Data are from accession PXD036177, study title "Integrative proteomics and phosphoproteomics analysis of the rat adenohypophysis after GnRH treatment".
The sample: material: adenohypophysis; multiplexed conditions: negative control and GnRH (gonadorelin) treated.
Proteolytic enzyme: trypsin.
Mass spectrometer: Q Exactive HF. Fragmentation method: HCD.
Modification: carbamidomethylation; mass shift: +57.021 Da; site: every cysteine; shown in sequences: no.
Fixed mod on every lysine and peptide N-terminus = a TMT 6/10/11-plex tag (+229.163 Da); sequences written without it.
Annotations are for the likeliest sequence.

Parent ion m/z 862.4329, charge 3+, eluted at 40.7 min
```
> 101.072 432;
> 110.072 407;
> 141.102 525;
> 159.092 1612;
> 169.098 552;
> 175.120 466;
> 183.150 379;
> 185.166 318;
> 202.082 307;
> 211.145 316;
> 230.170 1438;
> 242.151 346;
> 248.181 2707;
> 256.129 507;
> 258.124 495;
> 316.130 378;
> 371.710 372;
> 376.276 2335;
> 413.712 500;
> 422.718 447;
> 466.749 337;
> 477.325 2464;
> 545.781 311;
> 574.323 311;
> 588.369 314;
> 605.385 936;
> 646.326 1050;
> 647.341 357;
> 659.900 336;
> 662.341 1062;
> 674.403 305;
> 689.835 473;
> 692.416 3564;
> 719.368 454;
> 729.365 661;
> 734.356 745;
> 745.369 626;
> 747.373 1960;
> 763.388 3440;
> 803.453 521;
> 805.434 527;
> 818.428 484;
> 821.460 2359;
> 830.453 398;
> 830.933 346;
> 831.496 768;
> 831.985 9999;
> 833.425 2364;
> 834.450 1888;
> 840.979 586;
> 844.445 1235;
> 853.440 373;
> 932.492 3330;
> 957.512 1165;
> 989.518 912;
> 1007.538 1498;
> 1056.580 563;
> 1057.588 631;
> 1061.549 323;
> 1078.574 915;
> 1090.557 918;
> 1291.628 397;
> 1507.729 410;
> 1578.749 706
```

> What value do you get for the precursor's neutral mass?
Using (m/z − 1.00728) × 3, the mass is 2584.277 Da.

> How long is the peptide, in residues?
It contains 19 residues.

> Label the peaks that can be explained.
376.276 = y1 +K, 477.325 = y2 +T, 605.385 = y3 +Q, 692.416 = y4 +S, 821.460 = y5 +E, 1007.538 = y6 +W, 1078.574 = y7 +A, 574.323 = b3 +LAC, 734.356 = b4 +C, 833.425 = b5 +V, 932.492 = b6 +V, 989.518 = b7 +G, 1090.557 = b8 +T, 1291.628 = b10 +SN, 1578.749 = b13 +SEA, 674.403 = y4-H2O, 803.453 = y5-H2O, 1061.549 = y7-NH3, 805.434 = a5, 101.072 = immonium Q, 159.092 = immonium W, 230.170 = whole tag

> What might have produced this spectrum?
LACCVVGTSNSEAWESQTK
How sure: very high, 99%

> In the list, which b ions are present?
b3, b4, b5, b6, b7, b8, b10 and b13.

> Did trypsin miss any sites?
None present.